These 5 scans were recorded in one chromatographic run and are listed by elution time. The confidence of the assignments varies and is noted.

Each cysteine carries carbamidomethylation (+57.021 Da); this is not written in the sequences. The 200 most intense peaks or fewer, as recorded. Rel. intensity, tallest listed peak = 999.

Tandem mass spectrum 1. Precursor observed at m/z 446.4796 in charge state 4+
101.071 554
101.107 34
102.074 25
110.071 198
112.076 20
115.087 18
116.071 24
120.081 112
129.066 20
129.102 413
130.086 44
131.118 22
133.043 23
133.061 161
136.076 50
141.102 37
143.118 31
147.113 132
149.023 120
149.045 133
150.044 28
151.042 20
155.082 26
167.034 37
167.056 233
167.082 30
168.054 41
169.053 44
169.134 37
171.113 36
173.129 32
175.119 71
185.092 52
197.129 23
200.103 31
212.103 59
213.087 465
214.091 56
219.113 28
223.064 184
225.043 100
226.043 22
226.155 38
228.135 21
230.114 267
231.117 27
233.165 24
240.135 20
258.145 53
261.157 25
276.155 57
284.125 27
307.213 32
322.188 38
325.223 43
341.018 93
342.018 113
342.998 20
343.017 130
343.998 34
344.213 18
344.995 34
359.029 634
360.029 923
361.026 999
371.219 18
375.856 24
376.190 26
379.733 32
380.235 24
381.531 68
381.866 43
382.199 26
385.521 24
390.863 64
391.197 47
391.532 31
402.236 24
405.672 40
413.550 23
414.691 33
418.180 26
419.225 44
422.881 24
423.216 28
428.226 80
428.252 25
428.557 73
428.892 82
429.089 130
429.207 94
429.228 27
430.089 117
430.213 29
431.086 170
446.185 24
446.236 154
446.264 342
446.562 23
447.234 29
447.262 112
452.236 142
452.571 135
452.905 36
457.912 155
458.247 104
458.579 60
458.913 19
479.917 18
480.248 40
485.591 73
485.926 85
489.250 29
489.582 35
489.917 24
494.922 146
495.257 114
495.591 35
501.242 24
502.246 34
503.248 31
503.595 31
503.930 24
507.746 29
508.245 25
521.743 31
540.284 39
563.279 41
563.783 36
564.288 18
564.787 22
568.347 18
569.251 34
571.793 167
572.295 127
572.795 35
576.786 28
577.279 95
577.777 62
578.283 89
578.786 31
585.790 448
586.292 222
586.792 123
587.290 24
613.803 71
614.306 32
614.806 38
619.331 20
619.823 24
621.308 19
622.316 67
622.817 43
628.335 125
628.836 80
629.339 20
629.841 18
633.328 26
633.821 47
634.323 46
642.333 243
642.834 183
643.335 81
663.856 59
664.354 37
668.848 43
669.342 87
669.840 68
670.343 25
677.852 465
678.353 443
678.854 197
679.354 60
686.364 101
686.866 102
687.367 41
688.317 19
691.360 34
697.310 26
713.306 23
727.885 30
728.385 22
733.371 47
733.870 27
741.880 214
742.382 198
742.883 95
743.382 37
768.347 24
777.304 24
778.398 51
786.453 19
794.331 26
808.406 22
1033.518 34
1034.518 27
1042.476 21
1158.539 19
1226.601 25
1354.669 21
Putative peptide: KPVKDFASCHLAQAPN (99%)
PTMs: only the fixed ones
Cleavages seen: 11 of 15
Measured neutral mass: 1781.889 Da
Termini: one end was not made by the enzyme
Peak identities:
mz,ion
133.06,y1
230.11,y2
429.21,y4
226.16,b2
325.22,b3
568.35,b5
786.45,b7
1033.52,b9
585.79,b10(2+)
390.86,b10(3+)
642.33,b11(2+)
677.85,b12(2+)
452.24,b12(3+)
741.88,b13(2+)
494.92,b13(3+)
212.10,y2-H2O
213.09,y2-NH3
284.13,y3-NH3
307.21,b3-H2O
576.79,b10-H2O(2+)
577.28,b10-NH3(2+)
633.33,b11-H2O(2+)
633.82,b11-NH3(2+)
668.85,b12-H2O(2+)
669.34,b12-NH3(2+)
101.11,a1
322.19,int(HLA)
391.20,int(KDF)
101.07,imm(Q)
110.07,imm(H)
120.08,imm(F)
133.04,imm(C(cam))
102.07,imm(Q) M+1
214.09,y2-NH3 M+1
231.12,y2 M+1
430.21,y4 M+1
452.57,b12(3+) M+1
452.91,b12(3+) M+2
495.26,b13(3+) M+1
495.59,b13(3+) M+2
577.78,b10-NH3(2+) M+1
578.28,b10-NH3(2+) M+2
578.79,b10-NH3(2+) M+3
586.29,b10(2+) M+1
586.79,b10(2+) M+2
587.29,b10(2+) M+3
634.32,b11-NH3(2+) M+1
642.83,b11(2+) M+1
643.34,b11(2+) M+2
669.84,b12-NH3(2+) M+1
670.34,b12-NH3(2+) M+2
678.35,b12(2+) M+1
678.85,b12(2+) M+2
679.35,b12(2+) M+3
742.38,b13(2+) M+1
742.88,b13(2+) M+2
743.38,b13(2+) M+3
1034.52,b9 M+1

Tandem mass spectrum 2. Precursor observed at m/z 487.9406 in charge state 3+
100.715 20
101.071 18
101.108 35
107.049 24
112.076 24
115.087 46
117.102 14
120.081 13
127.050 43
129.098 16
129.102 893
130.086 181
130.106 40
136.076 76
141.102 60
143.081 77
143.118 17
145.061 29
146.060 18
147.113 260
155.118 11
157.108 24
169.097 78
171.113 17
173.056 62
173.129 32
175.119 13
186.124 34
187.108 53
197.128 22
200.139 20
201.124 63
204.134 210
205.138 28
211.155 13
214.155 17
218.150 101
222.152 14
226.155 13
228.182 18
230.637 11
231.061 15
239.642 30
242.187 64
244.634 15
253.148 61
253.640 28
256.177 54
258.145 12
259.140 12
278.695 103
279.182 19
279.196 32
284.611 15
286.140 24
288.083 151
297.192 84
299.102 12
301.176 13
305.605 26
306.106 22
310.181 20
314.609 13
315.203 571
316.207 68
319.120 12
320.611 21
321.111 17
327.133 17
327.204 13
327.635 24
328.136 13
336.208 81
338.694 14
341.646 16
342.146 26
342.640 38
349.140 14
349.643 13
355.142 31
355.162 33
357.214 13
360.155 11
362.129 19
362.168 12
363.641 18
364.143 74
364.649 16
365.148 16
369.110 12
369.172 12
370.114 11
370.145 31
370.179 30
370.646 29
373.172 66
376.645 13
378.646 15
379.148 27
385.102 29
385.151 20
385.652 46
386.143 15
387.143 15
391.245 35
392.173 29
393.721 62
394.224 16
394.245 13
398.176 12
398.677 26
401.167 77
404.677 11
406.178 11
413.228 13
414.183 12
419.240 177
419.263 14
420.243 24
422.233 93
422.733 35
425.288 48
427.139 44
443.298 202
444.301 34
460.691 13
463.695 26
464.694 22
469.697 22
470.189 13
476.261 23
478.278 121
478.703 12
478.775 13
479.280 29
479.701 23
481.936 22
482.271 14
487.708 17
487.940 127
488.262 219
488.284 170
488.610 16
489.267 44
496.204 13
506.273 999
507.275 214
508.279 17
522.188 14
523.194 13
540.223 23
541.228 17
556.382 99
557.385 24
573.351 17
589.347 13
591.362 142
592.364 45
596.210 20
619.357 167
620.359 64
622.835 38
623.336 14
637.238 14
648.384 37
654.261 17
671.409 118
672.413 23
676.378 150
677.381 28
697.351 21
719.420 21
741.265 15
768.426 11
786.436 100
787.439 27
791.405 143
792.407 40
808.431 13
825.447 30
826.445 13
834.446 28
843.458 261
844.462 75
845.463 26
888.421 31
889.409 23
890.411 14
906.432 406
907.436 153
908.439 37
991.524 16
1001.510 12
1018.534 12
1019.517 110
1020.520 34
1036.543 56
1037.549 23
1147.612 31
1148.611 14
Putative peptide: RVYSLGDDLKPAK (99%)
PTMs: none
Cleavages seen: 11 of 12
Measured neutral mass: 1460.800 Da
Termini: one end was not made by the enzyme
Peak identities:
mz,ion
147.11,y1
218.15,y2
315.20,y3
443.30,y4
222.15,y4(2+)
556.38,y5
278.70,y5(2+)
671.41,y6
336.21,y6(2+)
786.44,y7
393.72,y7(2+)
843.46,y8
422.23,y8(2+)
256.18,b2
419.24,b3
506.27,b4
253.64,b4(2+)
619.36,b5
310.18,b5(2+)
676.38,b6
338.69,b6(2+)
791.41,b7
906.43,b8
1019.52,b9
1147.61,b10
622.84,b11(2+)
129.10,y1-H2O
130.09,y1-NH3
200.14,y2-H2O
201.12,y2-NH3
297.19,y3-H2O
425.29,y4-H2O
327.20,y6-H2O(2+)
768.43,y7-H2O
825.45,y8-H2O
413.23,y8-H2O(2+)
120.08,b2-NH3(2+)
244.63,b4-H2O(2+)
301.18,b5-H2O(2+)
888.42,b8-H2O
889.41,b8-NH3
1001.51,b9-H2O
228.18,a2
391.25,a3
478.28,a4
591.36,a5
648.38,a6
991.52,a9
481.94,parent-H2O(3+)
487.94,parent(3+)
141.10,int(PA-CO)
143.12,int(LG-CO)
145.06,int(GD-CO)
169.10,int(PA)
171.11,int(LG)
173.06,int(GD)
226.16,int(KP)
231.06,int(DD)
242.19,int(LK)
258.15,int(SLG)
286.14,int(LGD)
288.08,int(GDD)
357.21,int(DLK)
373.17,int(SLGD)
401.17,int(LGDD)
101.11,imm(K)
136.08,imm(Y)
130.11,y1-H2O M+1
279.20,y5(2+) M+1
316.21,y3 M+1
394.22,y7(2+) M+1
420.24,b3 M+1
422.73,y8(2+) M+1
444.30,y4 M+1
479.28,a4 M+1
482.27,parent-H2O(3+) M+1
507.28,b4 M+1
508.28,b4 M+2
557.39,y5 M+1
592.36,a5 M+1
620.36,b5 M+1
623.34,b11(2+) M+1
672.41,y6 M+1
677.38,b6 M+1
787.44,y7 M+1
792.41,b7 M+1
826.45,y8-H2O M+1
844.46,y8 M+1
845.46,y8 M+2
890.41,b8-NH3 M+1
907.44,b8 M+1
908.44,b8 M+2
1020.52,b9 M+1
1148.61,b10 M+1

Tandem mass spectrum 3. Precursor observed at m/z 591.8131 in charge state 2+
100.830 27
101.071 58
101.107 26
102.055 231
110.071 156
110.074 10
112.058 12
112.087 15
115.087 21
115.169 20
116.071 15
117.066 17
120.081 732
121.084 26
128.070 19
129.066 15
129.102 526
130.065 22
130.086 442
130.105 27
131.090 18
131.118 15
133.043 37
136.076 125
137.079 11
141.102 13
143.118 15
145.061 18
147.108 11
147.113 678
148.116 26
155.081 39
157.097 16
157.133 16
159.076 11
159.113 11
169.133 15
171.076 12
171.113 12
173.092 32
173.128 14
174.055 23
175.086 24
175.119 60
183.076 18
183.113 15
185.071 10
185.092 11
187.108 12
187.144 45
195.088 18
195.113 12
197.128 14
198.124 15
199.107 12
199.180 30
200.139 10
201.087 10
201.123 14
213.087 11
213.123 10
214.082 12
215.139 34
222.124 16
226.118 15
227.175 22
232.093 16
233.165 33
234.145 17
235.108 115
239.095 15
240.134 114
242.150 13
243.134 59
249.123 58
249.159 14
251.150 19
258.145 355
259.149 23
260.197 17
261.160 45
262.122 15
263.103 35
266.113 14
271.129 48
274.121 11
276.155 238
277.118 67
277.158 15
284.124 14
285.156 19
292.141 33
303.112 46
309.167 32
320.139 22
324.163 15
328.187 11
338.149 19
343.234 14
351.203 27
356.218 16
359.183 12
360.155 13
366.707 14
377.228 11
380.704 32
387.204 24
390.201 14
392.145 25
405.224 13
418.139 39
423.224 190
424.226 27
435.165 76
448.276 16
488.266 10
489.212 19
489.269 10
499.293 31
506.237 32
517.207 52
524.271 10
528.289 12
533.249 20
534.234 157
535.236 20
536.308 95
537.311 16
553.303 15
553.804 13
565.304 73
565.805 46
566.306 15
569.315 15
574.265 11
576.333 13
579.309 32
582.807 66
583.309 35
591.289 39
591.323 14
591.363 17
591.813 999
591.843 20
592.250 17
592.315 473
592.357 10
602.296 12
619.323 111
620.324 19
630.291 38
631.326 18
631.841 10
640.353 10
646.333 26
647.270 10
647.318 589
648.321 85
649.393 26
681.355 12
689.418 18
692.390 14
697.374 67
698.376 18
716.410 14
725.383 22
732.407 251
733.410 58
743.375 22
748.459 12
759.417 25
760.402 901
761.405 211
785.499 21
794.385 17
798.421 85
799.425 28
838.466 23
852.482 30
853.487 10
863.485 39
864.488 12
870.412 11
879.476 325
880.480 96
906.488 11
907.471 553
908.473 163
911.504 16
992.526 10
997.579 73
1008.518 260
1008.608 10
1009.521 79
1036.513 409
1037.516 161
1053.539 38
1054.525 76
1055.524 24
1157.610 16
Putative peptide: M[Dioxidation]RDVILFEK (80%); none of these (20%)
Measured neutral mass: 1181.612 Da
Peak identities:
mz,ion
147.11,y1
276.16,y2
423.22,y3
536.31,y4
649.39,y5
748.46,y6
863.49,y7
320.14,b2
435.17,b3
534.23,b4
647.32,b5
324.16,b5(2+)
760.40,b6
380.70,b6(2+)
907.47,b7
1036.51,b8
129.10,y1-H2O
130.09,y1-NH3
258.15,y2-H2O
303.11,b2-NH3
418.14,b3-NH3
517.21,b4-NH3
630.29,b5-NH3
743.38,b6-NH3
292.14,a2
506.24,a4
619.32,a5
732.41,a6
879.48,a7
1008.52,a8
582.81,parent-H2O(2+)
591.81,parent(2+)
199.18,int(IL-CO)
227.18,int(IL)
233.17,int(LF-CO)
249.12,int(FE-CO)
261.16,int(LF)
277.12,int(FE)
328.19,int(DVI)
390.20,int(LFE)
101.11,imm(K)
102.06,imm(E)
112.09,imm(R-NH3)
120.08,imm(F)
121.08,imm(F) M+1
130.11,y1-H2O M+1
131.09,y1-NH3 M+1
148.12,y1 M+1
259.15,y2-H2O M+1
277.16,y2 M+1
424.23,y3 M+1
535.24,b4 M+1
537.31,y4 M+1
583.31,parent-H2O(2+) M+1
592.32,parent(2+) M+1
620.32,a5 M+1
648.32,b5 M+1
733.41,a6 M+1
761.41,b6 M+1
864.49,y7 M+1
880.48,a7 M+1
908.47,b7 M+1
1009.52,a8 M+1
1037.52,b8 M+1

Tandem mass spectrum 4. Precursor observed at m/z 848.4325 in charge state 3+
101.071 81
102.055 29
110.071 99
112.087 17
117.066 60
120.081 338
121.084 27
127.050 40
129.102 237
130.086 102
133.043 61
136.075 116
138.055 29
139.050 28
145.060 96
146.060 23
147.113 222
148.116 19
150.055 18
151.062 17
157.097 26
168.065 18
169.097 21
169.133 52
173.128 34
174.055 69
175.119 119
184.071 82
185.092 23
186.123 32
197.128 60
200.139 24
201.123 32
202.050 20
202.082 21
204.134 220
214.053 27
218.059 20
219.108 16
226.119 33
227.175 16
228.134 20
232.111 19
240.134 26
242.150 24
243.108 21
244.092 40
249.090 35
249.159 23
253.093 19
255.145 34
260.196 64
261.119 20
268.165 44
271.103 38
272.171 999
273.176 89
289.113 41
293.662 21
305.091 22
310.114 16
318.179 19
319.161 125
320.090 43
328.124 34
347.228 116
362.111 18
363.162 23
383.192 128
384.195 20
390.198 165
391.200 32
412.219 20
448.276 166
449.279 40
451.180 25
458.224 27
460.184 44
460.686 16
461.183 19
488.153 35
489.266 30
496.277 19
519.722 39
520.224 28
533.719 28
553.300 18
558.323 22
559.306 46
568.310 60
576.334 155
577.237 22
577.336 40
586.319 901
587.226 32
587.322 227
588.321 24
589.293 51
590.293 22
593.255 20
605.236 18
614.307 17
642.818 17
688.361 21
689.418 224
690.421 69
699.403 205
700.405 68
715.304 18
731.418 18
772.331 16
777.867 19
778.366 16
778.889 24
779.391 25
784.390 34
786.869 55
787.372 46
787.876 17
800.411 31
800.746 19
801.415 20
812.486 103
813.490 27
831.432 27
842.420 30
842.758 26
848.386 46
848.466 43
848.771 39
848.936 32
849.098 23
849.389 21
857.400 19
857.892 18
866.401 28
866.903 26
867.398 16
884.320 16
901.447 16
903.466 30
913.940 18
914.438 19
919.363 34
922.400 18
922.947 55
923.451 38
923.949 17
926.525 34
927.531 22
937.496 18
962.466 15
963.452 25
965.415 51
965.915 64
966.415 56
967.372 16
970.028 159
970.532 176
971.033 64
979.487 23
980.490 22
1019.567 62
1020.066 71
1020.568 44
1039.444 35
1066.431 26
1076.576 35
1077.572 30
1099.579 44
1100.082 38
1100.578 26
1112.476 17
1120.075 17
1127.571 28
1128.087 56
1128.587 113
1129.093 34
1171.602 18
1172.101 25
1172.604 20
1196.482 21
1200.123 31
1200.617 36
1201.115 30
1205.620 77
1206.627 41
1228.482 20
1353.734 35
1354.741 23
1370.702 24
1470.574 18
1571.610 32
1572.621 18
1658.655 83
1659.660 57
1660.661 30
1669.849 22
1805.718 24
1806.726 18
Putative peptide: no reliable match
Measured neutral mass: 2542.276 Da

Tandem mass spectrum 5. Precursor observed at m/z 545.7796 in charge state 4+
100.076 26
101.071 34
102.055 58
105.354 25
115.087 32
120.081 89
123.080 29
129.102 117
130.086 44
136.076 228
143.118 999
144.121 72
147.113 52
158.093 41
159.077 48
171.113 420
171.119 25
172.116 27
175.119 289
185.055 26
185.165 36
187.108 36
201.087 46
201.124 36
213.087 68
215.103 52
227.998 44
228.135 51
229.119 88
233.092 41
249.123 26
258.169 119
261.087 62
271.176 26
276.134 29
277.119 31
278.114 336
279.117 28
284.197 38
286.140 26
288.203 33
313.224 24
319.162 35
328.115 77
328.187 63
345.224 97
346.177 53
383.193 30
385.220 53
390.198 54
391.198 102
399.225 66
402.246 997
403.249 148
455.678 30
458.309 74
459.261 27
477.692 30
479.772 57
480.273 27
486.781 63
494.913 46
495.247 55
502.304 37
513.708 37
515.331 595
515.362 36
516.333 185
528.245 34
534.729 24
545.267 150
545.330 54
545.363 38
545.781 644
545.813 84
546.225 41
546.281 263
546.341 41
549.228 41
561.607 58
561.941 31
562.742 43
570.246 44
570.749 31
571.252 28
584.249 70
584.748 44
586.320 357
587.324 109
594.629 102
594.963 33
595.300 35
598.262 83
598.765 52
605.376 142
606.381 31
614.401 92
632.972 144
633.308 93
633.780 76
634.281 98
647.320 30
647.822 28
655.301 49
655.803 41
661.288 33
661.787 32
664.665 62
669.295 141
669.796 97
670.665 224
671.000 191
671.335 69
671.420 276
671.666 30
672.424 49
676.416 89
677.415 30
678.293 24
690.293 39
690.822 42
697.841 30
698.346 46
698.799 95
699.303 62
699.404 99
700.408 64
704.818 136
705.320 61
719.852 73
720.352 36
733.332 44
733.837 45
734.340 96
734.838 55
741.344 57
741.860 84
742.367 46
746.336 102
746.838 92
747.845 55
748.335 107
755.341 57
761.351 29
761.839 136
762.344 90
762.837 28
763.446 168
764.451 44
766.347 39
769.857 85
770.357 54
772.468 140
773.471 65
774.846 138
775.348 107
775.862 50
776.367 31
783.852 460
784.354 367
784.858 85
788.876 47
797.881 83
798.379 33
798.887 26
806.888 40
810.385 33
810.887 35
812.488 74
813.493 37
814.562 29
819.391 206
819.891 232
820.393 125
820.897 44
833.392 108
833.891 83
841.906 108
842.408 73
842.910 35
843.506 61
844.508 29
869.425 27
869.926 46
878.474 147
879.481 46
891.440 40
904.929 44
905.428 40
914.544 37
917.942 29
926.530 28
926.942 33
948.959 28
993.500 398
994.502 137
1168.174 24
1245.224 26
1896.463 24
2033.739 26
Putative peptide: AVLDVAETGTEAAAATGVIGGIR + a potassium ion in place of a proton (+37.956 Da) (site open) (90%)
Measured neutral mass: 2179.089 Da
Peak identities:
mz,ion
175.12,y1
288.20,y2
345.22,y3
402.25,y4
515.33,y5
258.17,y5(2+)
614.40,y6
671.42,y7
772.47,y8
843.51,y9
914.54,y10
841.91,y18(2+)
891.44,y19(2+)
948.96,y20(2+)
171.11,b2
284.20,b3
399.23,b4
158.09,y1-NH3
271.18,y2-NH3
385.22,y4-NH3
797.88,y17-NH3(2+)
833.39,y18-NH3(2+)
143.12,a2
545.78,parent(4+)
228.14,int(IGG)
286.14,int(DVA)
328.19,int(VLD)
102.06,imm(E)
144.12,a2 M+1
172.12,b2 M+1
403.25,y4 M+1
516.33,y5 M+1
672.42,y7 M+1
773.47,y8 M+1
798.38,y17-NH3(2+) M+1
798.89,y17-NH3(2+) M+2
833.89,y18-NH3(2+) M+1
842.41,y18(2+) M+1
842.91,y18(2+) M+2
844.51,y9 M+1

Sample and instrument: The specimen is from Mus musculus. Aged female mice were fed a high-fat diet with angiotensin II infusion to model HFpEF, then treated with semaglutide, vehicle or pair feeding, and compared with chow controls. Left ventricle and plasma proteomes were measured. The sample: material: blood plasma. The digestion used trypsin. Ion dissociation was performed by HCD.